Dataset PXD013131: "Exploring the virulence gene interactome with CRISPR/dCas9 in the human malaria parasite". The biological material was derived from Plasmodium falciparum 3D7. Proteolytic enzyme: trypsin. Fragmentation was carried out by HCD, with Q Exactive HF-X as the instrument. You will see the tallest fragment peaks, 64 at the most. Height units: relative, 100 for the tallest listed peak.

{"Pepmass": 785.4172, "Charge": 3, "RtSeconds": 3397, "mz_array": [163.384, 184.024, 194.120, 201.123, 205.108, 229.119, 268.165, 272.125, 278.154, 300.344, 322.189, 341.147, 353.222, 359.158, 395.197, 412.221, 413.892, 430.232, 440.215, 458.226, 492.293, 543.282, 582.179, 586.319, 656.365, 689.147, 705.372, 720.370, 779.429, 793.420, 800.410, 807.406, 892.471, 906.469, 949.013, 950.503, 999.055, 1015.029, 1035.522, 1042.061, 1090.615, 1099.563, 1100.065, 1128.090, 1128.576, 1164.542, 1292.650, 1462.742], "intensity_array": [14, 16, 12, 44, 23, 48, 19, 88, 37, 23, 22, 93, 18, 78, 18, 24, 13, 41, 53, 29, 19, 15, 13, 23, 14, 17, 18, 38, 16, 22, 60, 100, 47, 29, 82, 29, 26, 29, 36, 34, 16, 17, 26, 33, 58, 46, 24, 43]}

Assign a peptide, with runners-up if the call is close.
VGDSVIAIHGIKEEVSGGTNLMK
Reliability: high

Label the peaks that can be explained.
y8 at 807.406; b4-H2O at 341.147; b3 at 272.125; y18²⁺ at 949.013; b4 at 359.158; y15²⁺ at 800.410; b5-H2O at 440.215; int EV at 229.119; b9 at 892.471; y11 at 1164.542; int EV-CO at 201.123; y14 at 1462.742; a5 at 430.232; y7 at 720.370; y2 at 278.154; y10 at 1035.522; y20²⁺ at 1042.061; y22²⁺ at 1128.090; b5 at 458.226; y9 at 906.469; y21²⁺+i at 1100.065; y12 at 1292.650; int AIH at 322.189; y8-H2O²⁺ at 395.197; y21²⁺ at 1099.563; parent-H2O³⁺ at 779.429

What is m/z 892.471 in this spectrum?
That's b9 at m/z 892.471, in other words the first 9 residues (VGDSVIAIH), charge 1+.

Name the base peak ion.
The m/z 807.406 peak is y8, meaning the last 8 residues (SGGTNLMK), charge 1+.

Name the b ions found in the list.
b3, b4, b5 and b9.

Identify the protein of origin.
Pyruvate kinase (PF3D7_0626800, C6KTA4), residues 484 to 506.